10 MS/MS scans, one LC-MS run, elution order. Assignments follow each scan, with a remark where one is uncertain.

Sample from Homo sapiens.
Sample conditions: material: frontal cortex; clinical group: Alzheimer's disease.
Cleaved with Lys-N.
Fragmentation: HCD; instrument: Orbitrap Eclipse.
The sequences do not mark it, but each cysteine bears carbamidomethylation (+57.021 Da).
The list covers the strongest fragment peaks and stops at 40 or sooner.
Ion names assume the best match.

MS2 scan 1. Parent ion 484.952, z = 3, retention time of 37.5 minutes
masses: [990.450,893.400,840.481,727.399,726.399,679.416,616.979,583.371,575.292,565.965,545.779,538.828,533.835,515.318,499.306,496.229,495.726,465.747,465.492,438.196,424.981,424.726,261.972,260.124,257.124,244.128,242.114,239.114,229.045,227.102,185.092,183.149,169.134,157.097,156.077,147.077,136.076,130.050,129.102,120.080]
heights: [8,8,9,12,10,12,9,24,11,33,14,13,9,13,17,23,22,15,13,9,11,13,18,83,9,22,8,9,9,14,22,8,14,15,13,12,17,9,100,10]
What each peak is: 260.124 [y3] | 515.318 [b5] | 499.306 [b10²⁺] | 242.114 [y3-H2O] | 538.828 [b11-H2O²⁺]
Suggested sequence: KVVSTPGKTVPVPSG
How sure: 60%
Alternatives: none of these, 40%

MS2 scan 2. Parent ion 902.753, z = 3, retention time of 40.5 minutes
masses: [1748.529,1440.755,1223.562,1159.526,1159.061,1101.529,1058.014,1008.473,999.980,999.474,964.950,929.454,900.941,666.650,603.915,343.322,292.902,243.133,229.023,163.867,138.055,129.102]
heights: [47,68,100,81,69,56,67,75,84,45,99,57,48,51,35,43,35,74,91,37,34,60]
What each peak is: 900.941 [b17²⁺] | 929.454 [b18²⁺] | 964.950 [b19²⁺] | 1008.473 [b20²⁺] | 1058.014 [b21²⁺] | 1101.529 [b22²⁺] | 1159.061 [b23²⁺] | 1223.562 [b24²⁺] | 243.133 [y2-H2O] | 999.474 [b20-H2O²⁺] | 999.980 [b20-NH3²⁺]
Suggested sequence: KESSPSGSKSQRYSGAYGASVSDEEL
How sure: 90%
Modifications: none; Elemental formula: C112H176N32O46; Theoretical neutral mass: 2705.2416 Da; Bonds covered: 8 of 25; Protein match: MICOS complex subunit MIC19 (CHCHD3, Q9NX63); Protein's organism: Homo sapiens

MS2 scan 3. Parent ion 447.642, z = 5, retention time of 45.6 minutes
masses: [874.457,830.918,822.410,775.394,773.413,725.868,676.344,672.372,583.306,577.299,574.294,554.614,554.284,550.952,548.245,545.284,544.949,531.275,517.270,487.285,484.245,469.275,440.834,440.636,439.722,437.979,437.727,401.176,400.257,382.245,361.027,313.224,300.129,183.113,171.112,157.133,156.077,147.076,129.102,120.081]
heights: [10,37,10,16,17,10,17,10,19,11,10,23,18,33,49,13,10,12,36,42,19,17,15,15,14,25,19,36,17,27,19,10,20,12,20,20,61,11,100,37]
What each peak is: 156.077 [y1] | 300.129 [y3] | 401.176 [y4] | 548.245 [y5] | 676.344 [y6] | 439.722 [y8²⁺] | 725.868 [y13²⁺] | 484.245 [y13³⁺] | 775.394 [y14²⁺] | 517.270 [y14³⁺] | 550.952 [y15³⁺] | 874.457 [y16²⁺] | 583.306 [y16³⁺] | 313.224 [b3] | 400.257 [b4] | 487.285 [b5] | 183.113 [b2-NH3] | 382.245 [b4-H2O] | 469.275 [b5-H2O] | 120.081 [imm. F]
Suggested sequence: KAISSPTVSRLTDTTKFTGSH
How sure: 99%
Modifications: none; Elemental formula: C96H160N28O33; Theoretical neutral mass: 2233.1703 Da; Bonds covered: 12 of 20; Protein match: Tubulin polymerization-promoting protein (TPPP, O94811); Protein's organism: Homo sapiens

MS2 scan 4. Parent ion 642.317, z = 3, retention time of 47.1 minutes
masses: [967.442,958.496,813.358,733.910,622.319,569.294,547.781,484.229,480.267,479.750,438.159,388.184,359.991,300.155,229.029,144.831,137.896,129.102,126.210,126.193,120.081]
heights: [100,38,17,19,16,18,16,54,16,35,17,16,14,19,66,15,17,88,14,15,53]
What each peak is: 967.442 [y8] | 484.229 [y8²⁺] | 958.496 [b8] | 479.750 [b8²⁺] | 120.081 [imm. F]
Suggested sequence: KVRDTTQEPCGRLSFM
How sure: 60%
Alternatives: none of these, 40%

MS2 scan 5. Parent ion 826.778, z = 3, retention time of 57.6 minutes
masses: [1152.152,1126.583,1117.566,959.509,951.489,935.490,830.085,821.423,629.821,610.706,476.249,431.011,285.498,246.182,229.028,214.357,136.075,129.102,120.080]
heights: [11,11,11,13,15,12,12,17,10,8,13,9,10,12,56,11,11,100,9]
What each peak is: 246.182 [y2] | 959.509 [y8] | 951.489 [b8] | 476.249 [b8²⁺] | 1117.566 [y19-NH3²⁺]
Suggested sequence: KVSELHQEVKNNLLNEDLEKV
How sure: 60%
Alternatives: none of these, 40%

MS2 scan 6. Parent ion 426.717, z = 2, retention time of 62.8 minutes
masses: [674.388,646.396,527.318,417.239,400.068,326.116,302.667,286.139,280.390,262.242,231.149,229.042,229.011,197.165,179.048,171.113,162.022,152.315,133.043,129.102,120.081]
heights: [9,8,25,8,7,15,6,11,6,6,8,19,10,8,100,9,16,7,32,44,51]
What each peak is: 179.048 [y1] | 326.116 [y2] | 527.318 [b5] | 674.388 [b6] | 646.396 [a6] | 171.113 [int IG] | 286.139 [int GLD] | 120.081 [imm. F] | 133.043 [imm. C(cam)]
Suggested sequence: KIGLDFC
How sure: 90%
Modifications: only the fixed ones; Elemental formula: C38H61N9O11S; Theoretical neutral mass: 851.4211 Da; Bonds covered: 2 of 6

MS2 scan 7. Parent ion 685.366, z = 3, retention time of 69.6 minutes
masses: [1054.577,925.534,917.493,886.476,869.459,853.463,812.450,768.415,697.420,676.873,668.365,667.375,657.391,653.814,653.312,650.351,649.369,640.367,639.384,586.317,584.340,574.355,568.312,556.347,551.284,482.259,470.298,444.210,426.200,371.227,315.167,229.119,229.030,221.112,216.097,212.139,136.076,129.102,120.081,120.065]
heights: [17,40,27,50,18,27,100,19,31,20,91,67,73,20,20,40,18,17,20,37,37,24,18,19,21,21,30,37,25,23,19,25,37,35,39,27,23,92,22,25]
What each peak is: 120.065 [y1] | 221.112 [y2] | 886.476 [y8] | 584.340 [b6] | 697.420 [b7] | 812.450 [b8] | 925.534 [b9] | 1054.577 [b10] | 768.415 [b14²⁺] | 853.463 [b16²⁺] | 917.493 [b17²⁺] | 556.347 [a6]
Suggested sequence: KGVEGLIDIENPNRVAQTT
How sure: 99%
Modifications: none; Elemental formula: C87H148N26O31; Theoretical neutral mass: 2053.0804 Da; Bonds covered: 10 of 18; Protein match: 28 kDa heat- and acid-stable phosphoprotein (PDAP1, Q13442); Protein's organism: Homo sapiens

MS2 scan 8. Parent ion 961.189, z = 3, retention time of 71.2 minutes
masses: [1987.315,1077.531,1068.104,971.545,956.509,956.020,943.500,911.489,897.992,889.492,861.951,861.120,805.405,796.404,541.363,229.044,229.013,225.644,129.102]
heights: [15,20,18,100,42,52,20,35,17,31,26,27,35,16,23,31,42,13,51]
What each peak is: 956.020 [y18²⁺] | 541.363 [b5] | 971.545 [b9] | 889.492 [b17²⁺]
Suggested sequence: KLSVISVEDPPQRTAGVKVETTEDLVA
How sure: 60%
Alternatives: none of these, 40%

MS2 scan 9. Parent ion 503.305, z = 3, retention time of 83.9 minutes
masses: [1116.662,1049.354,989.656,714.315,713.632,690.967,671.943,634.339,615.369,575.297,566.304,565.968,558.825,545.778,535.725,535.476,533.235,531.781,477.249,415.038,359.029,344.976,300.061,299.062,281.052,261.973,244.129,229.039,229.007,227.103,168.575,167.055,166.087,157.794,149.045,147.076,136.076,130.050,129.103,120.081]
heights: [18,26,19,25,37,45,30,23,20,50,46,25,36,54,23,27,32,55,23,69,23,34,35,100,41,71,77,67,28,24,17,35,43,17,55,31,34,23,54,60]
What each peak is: 166.087 [y1] | 129.103 [b2²⁺] | 1116.662 [b9] | 558.825 [b9²⁺] | 615.369 [b10²⁺] | 120.081 [imm. F] | 136.076 [imm. Y]
Suggested sequence: KKNRIAIYELLF
How sure: 90%
Modifications: none; Elemental formula: C72H118N18O17; Theoretical neutral mass: 1506.8922 Da; Bonds covered: 4 of 11; Protein match: Small ribosomal subunit protein eS10 (RPS10, P46783); Protein's organism: Homo sapiens

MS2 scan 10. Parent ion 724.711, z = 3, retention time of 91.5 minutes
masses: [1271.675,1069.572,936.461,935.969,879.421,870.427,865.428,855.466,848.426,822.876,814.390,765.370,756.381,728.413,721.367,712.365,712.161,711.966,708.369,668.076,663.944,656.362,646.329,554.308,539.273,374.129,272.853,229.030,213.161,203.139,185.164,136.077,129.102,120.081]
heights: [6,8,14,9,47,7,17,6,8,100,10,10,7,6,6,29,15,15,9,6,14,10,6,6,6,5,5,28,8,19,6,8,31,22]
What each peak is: 203.139 [y2] | 656.362 [b6] | 765.370 [b14²⁺] | 822.876 [b15²⁺] | 879.421 [b16²⁺] | 935.969 [b17²⁺] | 870.427 [b16-H2O²⁺] | 185.164 [int IV-CO] | 213.161 [int IV] | 374.129 [int DSGN]
Suggested sequence: KLDAEVAKWDDSGNDIIVLA
How sure: 90%
Modifications: none; Elemental formula: C96H154N24O33; Theoretical neutral mass: 2171.1110 Da; Bonds covered: 6 of 19; Protein match: Catenin alpha-2 (CTNNA2, P26232); Protein's organism: Homo sapiens